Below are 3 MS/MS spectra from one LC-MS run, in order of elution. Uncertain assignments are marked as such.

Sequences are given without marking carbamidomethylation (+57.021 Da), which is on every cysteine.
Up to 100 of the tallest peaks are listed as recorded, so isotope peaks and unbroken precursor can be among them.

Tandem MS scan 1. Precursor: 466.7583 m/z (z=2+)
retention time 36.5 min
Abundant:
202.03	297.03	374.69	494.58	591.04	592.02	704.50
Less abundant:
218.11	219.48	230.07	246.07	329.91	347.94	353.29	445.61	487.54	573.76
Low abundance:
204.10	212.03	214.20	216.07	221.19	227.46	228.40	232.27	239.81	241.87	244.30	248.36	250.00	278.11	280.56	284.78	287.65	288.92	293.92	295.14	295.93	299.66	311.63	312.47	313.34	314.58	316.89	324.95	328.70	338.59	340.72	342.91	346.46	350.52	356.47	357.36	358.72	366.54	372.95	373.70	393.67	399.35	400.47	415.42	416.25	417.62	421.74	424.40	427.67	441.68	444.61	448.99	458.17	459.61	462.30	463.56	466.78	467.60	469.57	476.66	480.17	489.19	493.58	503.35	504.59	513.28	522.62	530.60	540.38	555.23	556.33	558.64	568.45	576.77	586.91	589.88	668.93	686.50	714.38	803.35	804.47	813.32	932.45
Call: no peptide assigned

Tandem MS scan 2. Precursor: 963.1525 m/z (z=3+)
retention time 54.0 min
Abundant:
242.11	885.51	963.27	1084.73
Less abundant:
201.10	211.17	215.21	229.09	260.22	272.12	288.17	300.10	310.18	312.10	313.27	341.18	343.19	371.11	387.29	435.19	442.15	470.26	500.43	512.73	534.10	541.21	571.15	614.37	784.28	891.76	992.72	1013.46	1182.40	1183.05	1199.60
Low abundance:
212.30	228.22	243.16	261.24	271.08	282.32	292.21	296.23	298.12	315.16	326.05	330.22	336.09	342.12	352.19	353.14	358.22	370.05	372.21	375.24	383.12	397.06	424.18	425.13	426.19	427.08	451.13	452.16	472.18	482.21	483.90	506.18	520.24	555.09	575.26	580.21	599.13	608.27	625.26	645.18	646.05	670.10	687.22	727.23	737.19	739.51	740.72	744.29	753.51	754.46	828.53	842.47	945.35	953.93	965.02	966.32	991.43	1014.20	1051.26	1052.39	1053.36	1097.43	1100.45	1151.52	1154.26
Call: ITPLVGDYVVYQAENDKEGYLMEIK
Confidence: tentative
Fragment matches:
260.22 y2
520.24 y4
1154.26 y19^2+
1183.05 y20^2+
215.21 b2
312.10 b3
425.13 b4
242.11 y2-H2O

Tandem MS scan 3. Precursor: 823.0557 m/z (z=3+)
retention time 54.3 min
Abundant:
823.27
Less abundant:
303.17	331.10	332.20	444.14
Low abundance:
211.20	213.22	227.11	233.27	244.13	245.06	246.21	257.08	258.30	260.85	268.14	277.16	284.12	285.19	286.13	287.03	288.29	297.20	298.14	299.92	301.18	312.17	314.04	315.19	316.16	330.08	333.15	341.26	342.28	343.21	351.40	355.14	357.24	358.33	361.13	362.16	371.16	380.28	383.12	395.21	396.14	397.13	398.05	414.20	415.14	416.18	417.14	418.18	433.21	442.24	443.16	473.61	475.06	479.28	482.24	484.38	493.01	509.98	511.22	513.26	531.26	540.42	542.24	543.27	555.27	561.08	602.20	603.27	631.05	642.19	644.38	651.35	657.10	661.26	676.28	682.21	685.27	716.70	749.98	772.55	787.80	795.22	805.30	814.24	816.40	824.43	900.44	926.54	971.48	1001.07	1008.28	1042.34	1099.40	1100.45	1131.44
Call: none found

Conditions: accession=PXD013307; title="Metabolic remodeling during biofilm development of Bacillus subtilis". Source organism: Bacillus subtilis subsp. subtilis NCIB 3610 = ATCC 6051 = DSM 10. Experimental condition: strain: NCIB 3610; material: pellicle biofilm cells; time: 32 h. The digest was prepared with trypsin. Ions fragmented via HCD. Fragment masses are of low resolution, good to about 0.5 m/z.